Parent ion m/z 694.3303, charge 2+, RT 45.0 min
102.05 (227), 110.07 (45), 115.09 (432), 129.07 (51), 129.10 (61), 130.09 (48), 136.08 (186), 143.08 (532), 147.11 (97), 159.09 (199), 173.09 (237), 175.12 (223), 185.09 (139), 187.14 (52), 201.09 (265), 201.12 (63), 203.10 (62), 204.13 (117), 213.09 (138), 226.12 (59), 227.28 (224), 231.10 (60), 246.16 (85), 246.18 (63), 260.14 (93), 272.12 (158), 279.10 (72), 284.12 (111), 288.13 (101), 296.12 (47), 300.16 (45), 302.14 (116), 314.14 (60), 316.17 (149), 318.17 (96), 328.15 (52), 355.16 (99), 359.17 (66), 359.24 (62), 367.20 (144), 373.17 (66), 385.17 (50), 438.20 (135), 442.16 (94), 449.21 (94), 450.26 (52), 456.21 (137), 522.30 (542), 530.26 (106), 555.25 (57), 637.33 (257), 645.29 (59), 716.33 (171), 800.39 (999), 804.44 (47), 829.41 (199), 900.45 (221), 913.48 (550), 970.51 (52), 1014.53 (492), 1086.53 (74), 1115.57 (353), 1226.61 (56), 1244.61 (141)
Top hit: AETWALADYYGK
ID confidence: confident
Modifications: none; Theoretical neutral mass: 1386.6456 Da; Precursor error: +0.3 ppm; Share of listed intensity explained: 28%; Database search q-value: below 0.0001; Measured neutral mass: 1386.646 Da; Order not shown by the fragments: A1-E2
Ion assignments:
- b2, 201.09
- a2, 173.09
- Imm-E, 102.05
- y8, 900.45
- Imm-W, 159.09
- y7, 829.41
- Imm-Y, 136.08
- y6, 716.33
- y3, 367.20
- y2, 204.13
- b3, 302.14
- b3-18, 284.12
- y4, 530.26
- y1, 147.11
- DYY internal, 442.16
- y9, 1086.53
- TWA internal, 359.17
- y1-18, 129.10
- y5, 645.29
- y1-17, 130.09
- LAD internal, 300.16

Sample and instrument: Digestion: trypsin. Which fragmentation method? HCD.